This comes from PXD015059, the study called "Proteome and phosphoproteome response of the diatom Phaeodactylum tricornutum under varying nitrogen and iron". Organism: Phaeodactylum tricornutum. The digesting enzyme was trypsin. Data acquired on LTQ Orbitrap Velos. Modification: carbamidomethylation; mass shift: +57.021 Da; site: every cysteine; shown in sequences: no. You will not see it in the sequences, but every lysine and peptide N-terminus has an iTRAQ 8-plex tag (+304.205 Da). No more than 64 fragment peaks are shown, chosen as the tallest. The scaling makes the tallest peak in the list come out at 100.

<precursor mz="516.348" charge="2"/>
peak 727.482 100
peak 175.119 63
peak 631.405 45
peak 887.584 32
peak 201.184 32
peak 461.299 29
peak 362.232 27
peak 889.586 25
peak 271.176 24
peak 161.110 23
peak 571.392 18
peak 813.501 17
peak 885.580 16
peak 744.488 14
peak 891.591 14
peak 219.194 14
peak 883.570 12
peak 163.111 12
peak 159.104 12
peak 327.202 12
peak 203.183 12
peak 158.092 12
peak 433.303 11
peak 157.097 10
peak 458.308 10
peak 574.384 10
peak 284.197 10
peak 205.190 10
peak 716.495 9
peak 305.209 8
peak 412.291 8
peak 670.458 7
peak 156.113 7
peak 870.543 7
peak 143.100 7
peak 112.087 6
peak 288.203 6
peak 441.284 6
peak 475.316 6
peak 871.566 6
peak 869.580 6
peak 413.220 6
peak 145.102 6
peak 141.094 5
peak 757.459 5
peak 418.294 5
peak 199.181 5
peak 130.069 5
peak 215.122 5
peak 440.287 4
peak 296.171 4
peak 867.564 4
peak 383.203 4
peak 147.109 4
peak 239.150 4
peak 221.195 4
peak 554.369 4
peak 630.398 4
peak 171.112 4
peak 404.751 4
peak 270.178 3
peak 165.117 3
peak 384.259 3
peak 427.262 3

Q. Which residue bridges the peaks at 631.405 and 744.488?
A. Observed difference: 113.083. Matching residue: leucine or isoleucine (L/I). Residue mass: 113.084.

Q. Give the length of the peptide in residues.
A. 7 residues long.

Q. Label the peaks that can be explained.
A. 175.119: y1 | 288.203: y2 | 458.308: y4 | 571.392: y5 | 670.458: y6 | 362.232: b1 | 461.299: b2 | 574.384: b3 | 631.405: b4 | 744.488: b5 | 158.092: y1-NH3 | 271.176: y2-NH3 | 384.259: y3-NH3 | 441.284: y4-NH3 | 554.369: y5-NH3 | 433.303: a2 | 716.495: a5 | 270.178: int VLG | 284.197: int LGL | 112.087: immonium R-NH3 | 305.209: cleaved tag

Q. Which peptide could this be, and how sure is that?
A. GVLGLIR
Estimated probability: 0.99

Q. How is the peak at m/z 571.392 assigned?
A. The ion y5 accounts for m/z 571.392: the last 5 residues (LGLIR), charge 1+.

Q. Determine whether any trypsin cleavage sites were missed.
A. Missed cleavages: none.

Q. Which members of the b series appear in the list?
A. b1, b2, b3, b4 and b5.